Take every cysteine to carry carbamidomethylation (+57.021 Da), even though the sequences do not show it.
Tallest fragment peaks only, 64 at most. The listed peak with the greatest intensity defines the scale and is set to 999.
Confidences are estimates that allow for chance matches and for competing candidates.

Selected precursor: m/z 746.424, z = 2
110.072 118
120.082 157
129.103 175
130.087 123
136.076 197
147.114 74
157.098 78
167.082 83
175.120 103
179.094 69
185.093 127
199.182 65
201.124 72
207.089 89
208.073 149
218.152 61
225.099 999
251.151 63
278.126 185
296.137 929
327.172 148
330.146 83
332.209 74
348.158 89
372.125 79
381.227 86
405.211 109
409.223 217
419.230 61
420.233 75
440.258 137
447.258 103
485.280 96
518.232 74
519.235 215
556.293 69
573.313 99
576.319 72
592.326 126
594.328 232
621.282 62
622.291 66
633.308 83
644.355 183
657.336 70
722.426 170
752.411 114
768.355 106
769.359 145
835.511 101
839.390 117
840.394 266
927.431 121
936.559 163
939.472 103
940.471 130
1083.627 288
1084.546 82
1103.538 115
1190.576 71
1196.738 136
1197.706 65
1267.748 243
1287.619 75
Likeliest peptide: SHAIFTIKFTQAK
Match probability: 0.99
Modified residues: none
Formula: C70H110N18O18
Theoretical neutral mass: 1490.8245 Da
Matched intensity: 53%
Backbone bonds with an ion: 10 of 12
Protein's organism: Homo sapiens
Order taken from the database: S1-H2, T10-Q11
Annotated peaks: imm H = 110.072, imm F = 120.082, y1-H2O = 129.103, y1-NH3 = 130.087, y1 = 147.114, y2-NH3 = 201.124, b2-H2O = 207.089, y2 = 218.152, b2 = 225.099, b3-H2O = 278.126, b3 = 296.137, a4 = 381.227, b4 = 409.223, y4 = 447.258, b5 = 556.293, y5-H2O = 576.319, y5 = 594.328, b6 = 657.336, y6 = 722.426, b7-H2O = 752.411, y7 = 835.511, y8 = 936.559, y9 = 1083.627, y11 = 1267.748

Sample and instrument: This sample is of Homo sapiens origin. For digestion, trypsin was used. Fragmented by HCD.